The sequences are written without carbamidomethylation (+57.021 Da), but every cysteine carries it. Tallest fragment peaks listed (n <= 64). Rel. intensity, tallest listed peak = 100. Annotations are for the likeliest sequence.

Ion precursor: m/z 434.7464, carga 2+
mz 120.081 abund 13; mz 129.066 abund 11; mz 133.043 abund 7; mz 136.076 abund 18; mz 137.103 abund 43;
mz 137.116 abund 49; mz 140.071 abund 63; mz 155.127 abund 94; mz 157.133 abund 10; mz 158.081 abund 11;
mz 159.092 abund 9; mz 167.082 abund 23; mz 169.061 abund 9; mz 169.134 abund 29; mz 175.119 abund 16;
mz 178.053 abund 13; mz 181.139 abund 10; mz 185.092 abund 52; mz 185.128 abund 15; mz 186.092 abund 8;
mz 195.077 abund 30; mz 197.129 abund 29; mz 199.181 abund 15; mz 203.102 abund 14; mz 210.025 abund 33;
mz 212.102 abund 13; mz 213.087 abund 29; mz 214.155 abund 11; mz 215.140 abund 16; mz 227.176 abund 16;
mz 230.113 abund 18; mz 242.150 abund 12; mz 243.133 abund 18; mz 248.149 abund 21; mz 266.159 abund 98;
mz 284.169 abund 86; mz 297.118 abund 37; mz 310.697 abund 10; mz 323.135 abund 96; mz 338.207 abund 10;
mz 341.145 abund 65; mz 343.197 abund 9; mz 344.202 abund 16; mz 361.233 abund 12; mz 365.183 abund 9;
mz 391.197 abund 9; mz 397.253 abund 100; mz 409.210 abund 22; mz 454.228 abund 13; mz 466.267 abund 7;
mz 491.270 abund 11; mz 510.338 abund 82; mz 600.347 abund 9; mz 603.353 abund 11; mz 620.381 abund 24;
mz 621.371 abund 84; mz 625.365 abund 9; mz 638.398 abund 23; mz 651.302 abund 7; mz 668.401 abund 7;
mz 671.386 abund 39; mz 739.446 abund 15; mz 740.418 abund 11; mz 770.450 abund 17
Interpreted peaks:
y1-H2O	137.116
y1	155.127
int LL-CO	199.181
a2	203.102
int TQ-H2O	212.102
b2-H2O	213.087
int QL-CO	214.155
int LE-CO	215.140
int LL	227.176
int TQ	230.113
int QL	242.150
int LE	243.133
y2-H2O	266.159
y2	284.169
y5-H2O^2	310.697
b3-H2O	341.145
int TQL	343.197
y3	397.253
b4-H2O	454.228
y4	510.338
y5-H2O	620.381
y5-NH3	621.371
y5	638.398
y6	739.446
Ranking:
1. ETQLLEK[Label:13C(6)15N(2)] [99%]
Mods: a heavy SILAC label on K7
Theoretical neutral mass: 867.4793 Da
Bonds covered: 6 of 6
Observed mass: 867.478 Da

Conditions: Taxon: Homo sapiens. Protein digestion was performed with trypsin. Precursors were fragmented using HCD; instrument: Orbitrap Fusion.